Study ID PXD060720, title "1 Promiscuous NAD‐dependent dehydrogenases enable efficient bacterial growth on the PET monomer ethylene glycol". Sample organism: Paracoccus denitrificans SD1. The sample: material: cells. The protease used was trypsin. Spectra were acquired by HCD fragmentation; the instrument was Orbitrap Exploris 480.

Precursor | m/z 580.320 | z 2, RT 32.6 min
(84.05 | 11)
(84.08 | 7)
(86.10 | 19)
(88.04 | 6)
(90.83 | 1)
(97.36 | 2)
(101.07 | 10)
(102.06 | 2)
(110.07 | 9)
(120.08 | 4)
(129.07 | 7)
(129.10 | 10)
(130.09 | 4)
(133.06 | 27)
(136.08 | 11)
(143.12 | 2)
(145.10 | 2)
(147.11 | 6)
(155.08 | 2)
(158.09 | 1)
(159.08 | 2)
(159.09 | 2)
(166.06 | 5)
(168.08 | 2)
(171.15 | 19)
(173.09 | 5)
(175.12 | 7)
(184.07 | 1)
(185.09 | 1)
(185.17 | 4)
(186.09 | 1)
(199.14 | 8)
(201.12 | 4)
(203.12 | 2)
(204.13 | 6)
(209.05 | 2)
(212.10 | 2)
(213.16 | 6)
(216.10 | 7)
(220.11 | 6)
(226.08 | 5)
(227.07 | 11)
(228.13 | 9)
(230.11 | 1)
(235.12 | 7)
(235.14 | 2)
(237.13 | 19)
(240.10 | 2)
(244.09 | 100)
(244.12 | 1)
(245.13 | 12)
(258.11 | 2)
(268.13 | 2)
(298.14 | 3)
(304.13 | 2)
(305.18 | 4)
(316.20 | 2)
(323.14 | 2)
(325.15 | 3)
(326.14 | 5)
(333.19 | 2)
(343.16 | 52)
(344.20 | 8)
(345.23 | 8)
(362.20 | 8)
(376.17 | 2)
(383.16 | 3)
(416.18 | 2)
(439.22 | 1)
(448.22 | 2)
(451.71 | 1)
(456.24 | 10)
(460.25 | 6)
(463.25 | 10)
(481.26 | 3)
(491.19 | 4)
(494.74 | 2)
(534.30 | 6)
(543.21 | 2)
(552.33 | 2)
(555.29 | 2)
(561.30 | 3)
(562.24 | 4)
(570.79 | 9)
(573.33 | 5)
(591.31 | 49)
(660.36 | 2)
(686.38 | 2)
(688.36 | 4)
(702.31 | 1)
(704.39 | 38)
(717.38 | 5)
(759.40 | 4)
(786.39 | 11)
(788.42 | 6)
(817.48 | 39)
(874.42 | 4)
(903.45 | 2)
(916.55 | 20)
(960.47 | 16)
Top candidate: DQVLLGATGTGK
Match probability: 0.99
Runners-up: none in contention
PTMs: none
Elemental formula: C49H86N14O18
Monoisotopic mass: 1158.6245 Da
Intensity explained: 61%
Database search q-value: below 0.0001
Neutral mass: 1158.625 Da
What each peak is:
- imm. Q-NH3, 84.05
- imm. K-NH3, 84.08
- imm. L/I, 86.10
- a1, 88.04
- imm. Q, 101.07
- int. GA, 129.07
- y1-H2O, 129.10
- y1-NH3, 130.09
- int. AT-CO, 145.10
- y1, 147.11
- int. AT-H2O, 155.08
- int. TG, 159.08
- int. AT, 173.09
- int. VL-CO, 185.17
- y2, 204.13
- int. GAT-H2O, 212.10
- int. VL, 213.16
- a2, 216.10
- b2-H2O, 226.08
- b2-NH3, 227.07
- int. QV, 228.13
- int. GAT, 230.11
- b2, 244.09
- y3, 305.18
- b3-H2O, 325.15
- b3-NH3, 326.14
- b3, 343.16
- y4, 362.20
- b4-NH3, 439.22
- b4, 456.24
- y5, 463.25
- y7, 591.31
- y8-H2O, 686.38
- y8, 704.39
- y9, 817.48
- y10, 916.55